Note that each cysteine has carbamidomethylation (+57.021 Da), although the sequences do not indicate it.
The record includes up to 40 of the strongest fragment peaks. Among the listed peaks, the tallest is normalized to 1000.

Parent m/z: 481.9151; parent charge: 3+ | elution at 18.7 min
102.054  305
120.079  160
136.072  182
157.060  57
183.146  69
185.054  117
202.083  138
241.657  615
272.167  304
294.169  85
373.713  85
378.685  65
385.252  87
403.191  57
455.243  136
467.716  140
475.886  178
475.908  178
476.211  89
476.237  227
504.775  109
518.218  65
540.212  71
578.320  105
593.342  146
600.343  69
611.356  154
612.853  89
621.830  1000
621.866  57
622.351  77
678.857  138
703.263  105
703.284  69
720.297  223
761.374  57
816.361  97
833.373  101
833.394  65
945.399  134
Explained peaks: no assignments
Candidate sequences: unknown
Observed mass: 1442.723 Da

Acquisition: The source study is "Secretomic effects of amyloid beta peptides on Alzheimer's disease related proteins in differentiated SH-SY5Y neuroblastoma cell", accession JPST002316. The sample was taken from Homo sapiens. Conditions of this sample: strain: SH-SY5Y; material: culture medium (secretome); differentiation: retinoic acid and BDNF; dose: 100 µg/mL; medium: DMEM with 10% FBS; method: nanoLC ZenoTOF 7600 DDA. The digestion used trypsin. Peptide fragmentation: HCD.